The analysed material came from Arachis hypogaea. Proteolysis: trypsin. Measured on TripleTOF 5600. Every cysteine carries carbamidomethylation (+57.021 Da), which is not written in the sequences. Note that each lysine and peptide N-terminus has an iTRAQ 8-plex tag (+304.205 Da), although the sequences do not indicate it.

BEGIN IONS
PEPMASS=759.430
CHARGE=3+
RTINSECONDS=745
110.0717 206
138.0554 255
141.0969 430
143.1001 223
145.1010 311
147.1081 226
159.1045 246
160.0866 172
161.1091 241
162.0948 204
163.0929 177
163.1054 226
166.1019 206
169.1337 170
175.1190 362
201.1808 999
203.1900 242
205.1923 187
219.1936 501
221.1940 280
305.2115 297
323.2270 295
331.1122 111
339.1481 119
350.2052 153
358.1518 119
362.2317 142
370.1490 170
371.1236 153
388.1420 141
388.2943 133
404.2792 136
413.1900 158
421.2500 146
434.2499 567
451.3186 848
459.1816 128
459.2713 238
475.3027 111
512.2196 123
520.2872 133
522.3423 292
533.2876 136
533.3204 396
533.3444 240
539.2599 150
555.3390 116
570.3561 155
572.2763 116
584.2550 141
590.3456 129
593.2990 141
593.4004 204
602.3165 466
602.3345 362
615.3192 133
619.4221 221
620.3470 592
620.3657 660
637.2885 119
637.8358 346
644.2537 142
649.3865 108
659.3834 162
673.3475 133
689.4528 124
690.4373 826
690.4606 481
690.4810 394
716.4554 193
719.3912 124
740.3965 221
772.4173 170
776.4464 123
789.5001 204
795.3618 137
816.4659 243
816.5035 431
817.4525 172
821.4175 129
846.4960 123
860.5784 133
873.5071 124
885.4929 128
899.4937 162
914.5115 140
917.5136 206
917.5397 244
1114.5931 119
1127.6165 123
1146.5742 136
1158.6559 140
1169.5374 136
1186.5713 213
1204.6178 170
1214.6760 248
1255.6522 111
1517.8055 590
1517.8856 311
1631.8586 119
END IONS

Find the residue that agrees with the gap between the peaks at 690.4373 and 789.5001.
Observed 99.0628, residue mass 99.0684, matched to valine (V).

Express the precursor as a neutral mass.
2275.268 Da, the result of (m/z minus 1.00728) times 3.

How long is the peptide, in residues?
18 residues.

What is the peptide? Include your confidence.
EVSPVTNDGAAAAVPAAK
Reliability: high, 99%

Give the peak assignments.
y1 (451.3186) | y2 (522.3423) | y4 (690.4373) | y5 (789.5001) | b1 (434.2499) | b2 (533.3204) | b3 (620.3470) | b5 (816.4659) | b6 (917.5136) | b8 (1146.5742) | b3-H2O (602.3345) | b6-H2O (899.4937) | b9-NH3 (1186.5713) | internal-TNDG (388.1420) | intact tag (305.2115)

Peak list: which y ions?
y1, y2, y4 and y5.

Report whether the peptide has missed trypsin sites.
None.